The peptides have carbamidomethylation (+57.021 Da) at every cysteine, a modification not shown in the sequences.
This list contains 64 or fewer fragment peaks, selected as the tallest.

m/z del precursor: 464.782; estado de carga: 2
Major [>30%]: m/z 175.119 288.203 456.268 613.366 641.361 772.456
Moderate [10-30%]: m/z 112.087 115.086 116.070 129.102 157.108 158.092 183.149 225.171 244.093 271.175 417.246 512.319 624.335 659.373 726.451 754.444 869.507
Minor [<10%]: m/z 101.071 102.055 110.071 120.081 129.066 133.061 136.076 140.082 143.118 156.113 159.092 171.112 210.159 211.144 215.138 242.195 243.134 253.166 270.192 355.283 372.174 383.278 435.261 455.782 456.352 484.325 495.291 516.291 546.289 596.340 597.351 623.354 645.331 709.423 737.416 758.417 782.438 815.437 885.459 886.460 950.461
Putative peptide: RLLEELR
Estimated probability: 0.99
Not ruled out: n/a
Mods: none | Calculated monoisotopic mass: 927.5502 Da | Matched intensity: 74% | Stretches of unproven order: none
Labelled peaks: 175.119 (y1 +R) | 288.203 (y2 +L) | 417.246 (y3 +E) | 546.289 (y4 +E) | 659.373 (y5 +L) | 772.456 (y6 +L) | 270.192 (b2 +RL) | 383.278 (b3 +L) | 512.319 (b4 +E) | 641.361 (b5 +E) | 754.444 (b6 +L) | 157.108 (y1-H2O) | 158.092 (y1-NH3) | 271.175 (y2-NH3) | 253.166 (b2-NH3) | 495.291 (b4-NH3) | 623.354 (b5-H2O) | 624.335 (b5-NH3) | 737.416 (b6-NH3) | 242.195 (a2) | 355.283 (a3) | 484.325 (a4) | 613.366 (a5) | 726.451 (a6) | 455.782 (precursor-H2O²⁺) | 456.268 (precursor-NH3²⁺) | 215.138 (LE-CO internal) | 243.134 (LE internal) | 372.174 (LEE internal) | 102.055 (immonium E) | 112.087 (immonium R-NH3)
Probably mixed in: LGIEVNQR (2+), giving 171.112 (b2) | 516.291 (y4) | 645.331 (y5) | 758.417 (y6) | 815.437 (y7)

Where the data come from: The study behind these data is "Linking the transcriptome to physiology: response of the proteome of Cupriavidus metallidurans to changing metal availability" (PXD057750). The sample analysed here came from Cupriavidus metallidurans CH34. Sample details: medium: Tris-buffered mineral salt medium with sodium gluconate. Digestion protease: trypsin. For these measurements the instrument was Orbitrap Exploris 480 and fragmentation was done by HCD.